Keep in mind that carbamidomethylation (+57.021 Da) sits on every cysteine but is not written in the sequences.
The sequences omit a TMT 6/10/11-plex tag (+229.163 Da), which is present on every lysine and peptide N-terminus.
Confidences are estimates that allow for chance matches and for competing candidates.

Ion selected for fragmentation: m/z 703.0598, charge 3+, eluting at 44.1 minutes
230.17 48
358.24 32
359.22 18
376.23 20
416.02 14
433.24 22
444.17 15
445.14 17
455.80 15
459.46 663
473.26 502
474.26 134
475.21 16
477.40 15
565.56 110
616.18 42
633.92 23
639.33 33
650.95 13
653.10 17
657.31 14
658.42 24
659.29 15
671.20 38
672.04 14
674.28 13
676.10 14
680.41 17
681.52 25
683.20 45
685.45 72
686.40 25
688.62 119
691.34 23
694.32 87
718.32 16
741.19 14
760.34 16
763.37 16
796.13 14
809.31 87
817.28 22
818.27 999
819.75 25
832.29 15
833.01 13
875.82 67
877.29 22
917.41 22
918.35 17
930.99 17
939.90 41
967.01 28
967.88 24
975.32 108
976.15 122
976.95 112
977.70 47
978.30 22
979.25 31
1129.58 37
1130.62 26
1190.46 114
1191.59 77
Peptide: QDPGSYTPDSKPK
Confidence in the match: firm, 99%
Chemical formula: C85[13C]12H154N19[15N]3O29 | Intensity explained: 61% | Backbone bonds with an ion: 4 of 12 | Source protein: Membrane protein MLC1 (Mlc1, Q8VHK5) | Position in protein: 29-41 | Protein's organism: Mus musculus | Observed mass: 2106.158 Da
Peaks accounted for: 818.27 is y11²⁺ or b11²⁺, 459.46 is y4²⁺, 473.26 is y2 or b2, 688.62 is y8-H2O²⁺, 1190.46 is b9, 565.56 is y6²⁺, 1191.59 is b9+i, 1129.58 is y6, 639.33 is b10²⁺, 1130.62 is y6+i, 978.30 is b7, 917.41 is y4, 877.29 is b6

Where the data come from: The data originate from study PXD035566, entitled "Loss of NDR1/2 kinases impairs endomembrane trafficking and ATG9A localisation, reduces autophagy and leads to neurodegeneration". The sample comes from Mus musculus. Conditions of this sample: strain: C57BL/6J background; material: hippocampus; time: postnatal day 20; extract: total proteome (phospho-enrichment flow-through), high-pH reversed-phase fraction; tmt mix: 5 control and 5 Ndr1/2 double knockout hippocampi; fraction: high-pH fraction 4. Proteolysis: trypsin. The instrument in this experiment was Orbitrap Eclipse; ions were fragmented by CID. The fragment scans are low resolution (about ±0.5 m/z).